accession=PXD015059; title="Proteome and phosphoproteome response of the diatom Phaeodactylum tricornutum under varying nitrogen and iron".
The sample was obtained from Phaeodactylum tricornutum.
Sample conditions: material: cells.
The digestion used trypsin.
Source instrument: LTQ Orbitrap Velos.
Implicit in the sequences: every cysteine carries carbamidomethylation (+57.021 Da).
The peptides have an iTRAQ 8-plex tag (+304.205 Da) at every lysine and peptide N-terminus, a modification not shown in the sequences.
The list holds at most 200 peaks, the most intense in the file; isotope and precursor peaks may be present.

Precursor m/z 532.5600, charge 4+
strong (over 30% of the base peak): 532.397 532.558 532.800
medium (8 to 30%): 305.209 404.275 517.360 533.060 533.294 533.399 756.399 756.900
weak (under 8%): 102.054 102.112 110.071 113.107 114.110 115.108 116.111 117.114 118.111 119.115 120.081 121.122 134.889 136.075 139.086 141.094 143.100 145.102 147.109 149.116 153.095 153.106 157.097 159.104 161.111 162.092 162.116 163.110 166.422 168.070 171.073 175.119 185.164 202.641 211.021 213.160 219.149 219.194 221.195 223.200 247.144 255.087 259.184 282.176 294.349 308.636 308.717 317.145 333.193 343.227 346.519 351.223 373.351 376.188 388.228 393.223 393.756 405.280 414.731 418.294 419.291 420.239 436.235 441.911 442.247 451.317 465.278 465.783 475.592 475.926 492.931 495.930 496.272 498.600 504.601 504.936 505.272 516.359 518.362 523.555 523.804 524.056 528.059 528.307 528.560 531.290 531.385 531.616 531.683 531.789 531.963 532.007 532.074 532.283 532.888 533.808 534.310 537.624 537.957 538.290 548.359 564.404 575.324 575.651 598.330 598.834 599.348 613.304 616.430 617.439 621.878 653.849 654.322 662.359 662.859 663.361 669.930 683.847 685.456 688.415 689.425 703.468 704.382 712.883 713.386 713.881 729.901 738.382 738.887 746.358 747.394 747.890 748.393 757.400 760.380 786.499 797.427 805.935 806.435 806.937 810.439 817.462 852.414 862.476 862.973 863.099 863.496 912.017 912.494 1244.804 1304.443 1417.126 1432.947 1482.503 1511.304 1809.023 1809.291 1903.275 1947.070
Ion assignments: imm. E (102.054); imm. H (110.071); reporter ion (113.107); reporter ion (114.110); reporter ion (115.108); reporter ion (116.111); reporter ion (117.114); reporter ion (118.111); reporter ion (119.115); reporter ion (121.122); y1 (175.119); int. LV-CO (185.164); int. LV (213.160); int. STQ (317.145); y3 (333.193); y6++ (351.223); b1 (404.275); b1 isotope (405.280); y11+++ (441.911); y8++ (465.278); y8++ isotope (465.783); y12+++ (475.592); y12+++ isotope (475.926); y13+++ (504.601); y13+++ isotope (504.936); y13+++ 2nd isotope (505.272); b2 (517.360); b2 isotope (518.362); precursor-H2O++++ (528.059); b11+++ (528.307); precursor++++ (532.558); y14+++ (537.624); y14+++ isotope (537.957); y14+++ 2nd isotope (538.290); y15+++ (575.324); y10++ (598.330); y10++ isotope (598.834); b3 (616.430); b3 isotope (617.439); y11-NH3++ (653.849); y11++ (662.359); y11++ isotope (662.859); y11++ 2nd isotope (663.361); b4-H2O (685.456); b4 (703.468); y12-NH3++ (704.382); y12++ (712.883); y12++ isotope (713.386); y12++ 2nd isotope (713.881); y13-H2O++ (747.394); y13-NH3++ (747.890); y13-NH3++ isotope (748.393); y13++ (756.399); y13++ isotope (756.900); y13++ 2nd isotope (757.400); b5-H2O (786.499); y14-NH3++ (797.427); y14++ (805.935); y14++ isotope (806.435); y14++ 2nd isotope (806.937); y15++ (862.476); y15++ isotope (862.973)
Call: VLVSTQEHIDRLVASR (confidence 0.99)
Modifications: only the fixed ones
Formula: C85[13C]7H159N28[15N]O28
Theoretical neutral mass: 2126.2115 Da
Mass error: -0.3 ppm
Explained intensity: 39%
Backbone bonds with an ion: 11 of 15
Protein's organism: Phaeodactylum tricornutum
Stretches of unproven order: E7-H8, I9-D10, L12-V13, A14-S15